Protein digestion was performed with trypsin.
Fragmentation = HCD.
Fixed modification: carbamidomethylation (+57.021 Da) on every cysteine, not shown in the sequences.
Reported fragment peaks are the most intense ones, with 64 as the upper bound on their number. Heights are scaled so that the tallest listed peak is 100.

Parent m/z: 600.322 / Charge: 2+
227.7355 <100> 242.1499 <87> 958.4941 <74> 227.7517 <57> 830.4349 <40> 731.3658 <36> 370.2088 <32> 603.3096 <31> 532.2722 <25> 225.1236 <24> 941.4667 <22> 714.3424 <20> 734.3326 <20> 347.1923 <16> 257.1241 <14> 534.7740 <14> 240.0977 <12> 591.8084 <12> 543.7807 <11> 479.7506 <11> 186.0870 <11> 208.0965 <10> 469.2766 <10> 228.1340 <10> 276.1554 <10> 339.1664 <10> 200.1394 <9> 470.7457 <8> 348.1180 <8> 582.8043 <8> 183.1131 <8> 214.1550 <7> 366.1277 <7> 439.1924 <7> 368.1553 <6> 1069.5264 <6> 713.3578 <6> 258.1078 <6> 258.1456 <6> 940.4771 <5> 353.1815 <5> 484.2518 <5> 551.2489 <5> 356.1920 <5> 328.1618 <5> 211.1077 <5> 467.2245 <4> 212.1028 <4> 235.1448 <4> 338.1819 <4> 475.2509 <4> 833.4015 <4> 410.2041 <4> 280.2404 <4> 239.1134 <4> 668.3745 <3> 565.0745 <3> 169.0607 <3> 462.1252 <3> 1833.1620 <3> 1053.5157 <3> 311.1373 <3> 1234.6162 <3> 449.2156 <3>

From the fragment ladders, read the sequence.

The uncharged mass of the precursor at m/z 600.322 (2+) is 1198.629 Da.

Reading the y ions from the C-terminus, with water plus a proton (19.018) as the start:
y2 276.1554: +257.1376 = maybe E + K, or R + T; order not shown
y3 347.1923: +71.0369 = A
y4 475.2509: +128.0586 = Q
y5 532.2722: +57.0213 = G
y6 603.3096: +71.0374 = A
y7 731.3658: +128.0562 = Q
y8 830.4349: +99.0691 = V
y9 958.4941: +128.0592 = Q
MH+ - last y ion: 241.14 = maybe L/I + Q; order not shown

Starting from a proton (1.007), the b series reads from the N-terminus:
b2 242.1499: +241.1426 = maybe L/I + Q; order not shown
b3 370.2088: +128.0589 = Q
b4 469.2766: +99.0678 = V
b6 668.3745: +199.0979 = maybe A + Q; order not shown

Sequence with mass gaps: {241.1426}QVQAGQA{257.1376}.

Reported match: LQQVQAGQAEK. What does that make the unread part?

LQ weighs 241.143, for the gap of 241.1426.
EK weighs 257.138, for the gap of 257.1376.
Peptide mass: 1198.631 Da (calculated).

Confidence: secure, 99%
Peak annotations:
186.0870	internal GQ
200.1394	internal QV-28
214.1550	a_2
225.1236	b_2-17
228.1340	internal QV
242.1499	b_2
257.1241	internal QQ
258.1456	y_2-18
276.1554	y_2
328.1618	internal AGQA
347.1923	y_3
353.1815	b_3-17
356.1920	internal QQV
370.2088	b_3
469.2766	b_4
470.7457	y_9-18^2
475.2509	y_4
479.7506	y_9^2
484.2518	internal QQVQ
532.2722	y_5
534.7740	y_10-18^2
543.7807	y_10^2
591.8084	parent-17^2
603.3096	y_6
668.3745	b_6
713.3578	y_7-18
714.3424	y_7-17
731.3658	y_7
830.4349	y_8
940.4771	y_9-18
941.4667	y_9-17
958.4941	y_9
1069.5264	y_10-17